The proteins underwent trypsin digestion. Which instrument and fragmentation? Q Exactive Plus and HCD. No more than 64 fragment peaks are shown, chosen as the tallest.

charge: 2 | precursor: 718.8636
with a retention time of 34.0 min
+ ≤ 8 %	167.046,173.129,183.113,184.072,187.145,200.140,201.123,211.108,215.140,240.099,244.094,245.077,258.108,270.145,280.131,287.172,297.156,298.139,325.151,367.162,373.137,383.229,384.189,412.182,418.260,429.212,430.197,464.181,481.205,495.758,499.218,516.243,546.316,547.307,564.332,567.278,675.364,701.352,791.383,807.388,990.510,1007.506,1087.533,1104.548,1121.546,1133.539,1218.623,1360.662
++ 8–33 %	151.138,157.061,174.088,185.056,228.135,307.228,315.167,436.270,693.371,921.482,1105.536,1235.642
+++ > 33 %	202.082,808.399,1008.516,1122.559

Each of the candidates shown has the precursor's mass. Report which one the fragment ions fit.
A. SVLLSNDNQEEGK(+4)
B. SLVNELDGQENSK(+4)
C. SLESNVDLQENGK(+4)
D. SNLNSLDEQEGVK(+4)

D; SNLNSLDEQEGVK(+4).

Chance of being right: 0.99
Annotation:
- 202.082: b2
- 1122.559: y10
- 808.399: y7
- 1008.516: y9
- 921.482: y8
- 315.167: b3
- 693.371: y6
- 1105.536: y10-NH3
- 307.228: y3
- 228.135: internal NL
- 151.138: y1
- 185.056: b2-NH3
- 1235.642: y11
- 436.270: y4
- 174.088: a2
- 564.332: y5
- 297.156: b3-H2O
- 298.139: b3-NH3
- 200.140: internal NL-CO
- 1104.548: y10-H2O
- 412.182: b4-NH3
- 287.172: a3
- 547.307: y5-NH3
- 675.364: y6-H2O
- 183.113: internal SL-H2O
- 499.218: b5-NH3
- 429.212: b4
- 1218.623: y11-NH3
- 373.137: internal DEQ
- 258.108: internal EQ
- 990.510: y9-H2O
- 516.243: b5
- 184.072: b2-H2O
- 418.260: y4-H2O
- 173.129: internal SL-CO
- 430.197: internal NSLD
- 546.316: y5-H2O
- 240.099: internal EQ-H2O
- 245.077: internal DE
- 201.123: internal SL
- 495.758: y9-H2O 2+